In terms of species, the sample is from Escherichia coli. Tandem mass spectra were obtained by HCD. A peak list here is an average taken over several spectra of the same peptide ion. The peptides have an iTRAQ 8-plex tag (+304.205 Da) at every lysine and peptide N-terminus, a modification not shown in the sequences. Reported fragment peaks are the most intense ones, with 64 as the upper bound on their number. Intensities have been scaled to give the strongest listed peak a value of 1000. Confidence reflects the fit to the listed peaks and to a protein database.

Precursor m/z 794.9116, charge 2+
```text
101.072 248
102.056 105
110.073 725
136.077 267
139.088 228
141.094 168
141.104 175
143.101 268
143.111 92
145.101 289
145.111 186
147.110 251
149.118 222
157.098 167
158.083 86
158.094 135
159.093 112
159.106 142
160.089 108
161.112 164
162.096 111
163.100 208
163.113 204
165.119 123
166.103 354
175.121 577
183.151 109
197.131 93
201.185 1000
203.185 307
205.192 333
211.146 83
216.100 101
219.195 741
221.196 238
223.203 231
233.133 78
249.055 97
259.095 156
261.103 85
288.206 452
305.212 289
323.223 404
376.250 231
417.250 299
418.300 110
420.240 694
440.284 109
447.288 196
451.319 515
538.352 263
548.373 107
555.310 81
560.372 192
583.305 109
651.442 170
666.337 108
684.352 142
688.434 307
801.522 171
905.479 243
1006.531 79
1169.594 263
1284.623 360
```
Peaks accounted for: 175.121 y1 +R, 288.206 y2 +L, 417.250 y3 +E, 905.479 y7, 1006.531 y8 +T, 1169.594 y9 +Y, 420.240 b1 +D, 583.305 b2 +Y, 684.352 b3 +T, 158.094 y1-NH3, 555.310 a2, 102.056 immonium E, 136.077 immonium Y, 305.212 whole tag
Rank 1: DYTPLYDELR (99%)
PTMs: only the fixed ones; Chemical formula: C65[13C]7H109N16[15N]O23; Calculated monoisotopic mass: 1587.8087 Da; Protein: NADPH-dependent ferric-chelate reductase (yqjH, Q46871); Organism: Escherichia coli; Order not shown by the fragments: P4-D7